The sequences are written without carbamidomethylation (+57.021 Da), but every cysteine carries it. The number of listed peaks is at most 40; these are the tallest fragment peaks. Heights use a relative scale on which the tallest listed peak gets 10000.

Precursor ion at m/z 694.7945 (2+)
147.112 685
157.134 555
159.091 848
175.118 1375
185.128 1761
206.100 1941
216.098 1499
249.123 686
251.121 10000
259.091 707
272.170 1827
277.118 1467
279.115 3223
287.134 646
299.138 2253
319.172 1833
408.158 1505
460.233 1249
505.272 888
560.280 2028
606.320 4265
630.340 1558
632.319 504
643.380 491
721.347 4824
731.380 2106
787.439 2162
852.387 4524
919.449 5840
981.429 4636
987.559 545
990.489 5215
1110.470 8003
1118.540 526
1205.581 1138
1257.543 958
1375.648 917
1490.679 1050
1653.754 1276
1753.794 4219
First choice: MFEEMDTSVSGR (99%)
Modifications: none | Elemental formula: C56H89N15O22S2 | Calculated monoisotopic mass: 1387.5748 Da | Cleavages seen: 9 of 11 | Residues whose order the peaks leave open: S8-V9, S10-G11
What each peak is: {"251.121": "a2", "1110.470": "y10", "721.347": "y7", "981.429": "y9", "852.387": "y8", "606.320": "y6", "279.115": "b2", "319.172": "y3", "408.158": "b3", "277.118": "internal-FE", "175.118": "y1", "1257.543": "y11", "505.272": "y5", "259.091": "internal-EE", "249.123": "internal-FE-CO"}

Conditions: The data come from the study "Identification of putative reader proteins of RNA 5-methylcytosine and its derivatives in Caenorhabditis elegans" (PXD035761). The sample was obtained from Caenorhabditis elegans. Sample details: material: whole worm lysate, RNA bait pulldown; time: gravid adult; medium: NGM plates with E. coli HB101. Proteins were cut into peptides with trypsin. Acquisition was done on Q Exactive. The software merged each recognised isotope cluster into one peak at charge 1.